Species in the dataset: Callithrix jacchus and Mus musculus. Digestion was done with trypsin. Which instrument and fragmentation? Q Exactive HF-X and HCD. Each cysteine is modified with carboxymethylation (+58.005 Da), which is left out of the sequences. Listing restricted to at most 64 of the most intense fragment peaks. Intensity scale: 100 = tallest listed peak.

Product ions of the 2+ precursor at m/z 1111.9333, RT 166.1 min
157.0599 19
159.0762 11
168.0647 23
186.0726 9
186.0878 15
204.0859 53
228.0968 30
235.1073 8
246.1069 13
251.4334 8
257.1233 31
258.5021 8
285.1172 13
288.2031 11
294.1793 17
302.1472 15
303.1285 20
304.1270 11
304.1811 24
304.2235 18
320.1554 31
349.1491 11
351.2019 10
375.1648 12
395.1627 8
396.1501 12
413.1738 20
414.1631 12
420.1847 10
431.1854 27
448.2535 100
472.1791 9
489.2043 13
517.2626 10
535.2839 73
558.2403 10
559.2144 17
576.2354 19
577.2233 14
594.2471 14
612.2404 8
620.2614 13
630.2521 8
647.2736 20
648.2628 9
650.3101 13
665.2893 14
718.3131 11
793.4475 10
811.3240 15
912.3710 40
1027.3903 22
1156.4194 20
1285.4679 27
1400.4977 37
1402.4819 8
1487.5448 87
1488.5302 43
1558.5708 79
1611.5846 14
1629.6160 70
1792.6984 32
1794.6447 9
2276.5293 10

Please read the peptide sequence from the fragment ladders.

Taking the precursor at m/z 1111.9333 with its charge of 2+, we get a neutral mass of 2221.852 Da.

The y ions, taken from the C-terminus, build up from water plus a proton (19.018):
y2 294.1793: +275.1615 = possibly F + K
y3 351.2019: +57.0226 = G
y4 448.2535: +97.0516 = P
y5 535.2839: +87.0304 = S
y6 650.3101: +115.0262 = D
y7 811.3240: +161.0139 = C(+58.01)
y8 912.3710: +101.0470 = T
y9 1027.3903: +115.0193 = D
y11 1285.4679: +258.0776 = possibly C(+58.01) + P, or E + E
y12 1400.4977: +115.0298 = D
y13 1487.5448: +87.0471 = S
y14 1558.5708: +71.0260 = A
y15 1629.6160: +71.0452 = A
From: last y ion; to: whole peptide (MH+); difference: 593.24 = a gap, left open

Here is the b series, read from the N-terminus and starting from a proton (1.007):
b 246.1069: +245.0996 = possibly M + N
b 303.1285: +57.0216 = G
b 431.1854: +128.0569 = Q
b 594.2471: +163.0617 = Y
b 665.2893: +71.0422 = A

Reading, N- to C-terminus: {245.0996}GQYAASD{258.0776}DTCDSPG{275.1615} (unresolved stretches are given as masses).

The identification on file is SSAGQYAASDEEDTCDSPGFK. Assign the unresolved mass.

245.0996 = SSA (calculated 245.101)
258.0776 = EE (calculated 258.085)
275.1615 = FK (calculated 275.163)
Peptide mass: 2221.859 Da (calculated).

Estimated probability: 99%
Interpreted peaks: 157.0599 (b2-H2O), 159.0762 (internal SA), 186.0878 (internal GQ), 228.0968 (b3-H2O), 235.1073 (internal YA), 246.1069 (b3), 257.1233 (internal AGQ), 285.1172 (b4-H2O), 294.1793 (y2), 302.1472 (internal PGF), 303.1285 (b4), 349.1491 (internal GQY), 351.2019 (y3), 413.1738 (b5-H2O), 414.1631 (b5-NH3), 420.1847 (internal AGQY), 431.1854 (b5), 448.2535 (y4), 535.2839 (y5), 576.2354 (b6-H2O), 577.2233 (b6-NH3), 594.2471 (b6), 647.2736 (b7-H2O), 648.2628 (b7-NH3), 650.3101 (y6), 665.2893 (b7), 718.3131 (b8-H2O), 811.3240 (y7), 912.3710 (y8), 1027.3903 (y9), 1285.4679 (y11), 1400.4977 (y12), 1487.5448 (y13), 1558.5708 (y14), 1611.5846 (y15-H2O), 1629.6160 (y15)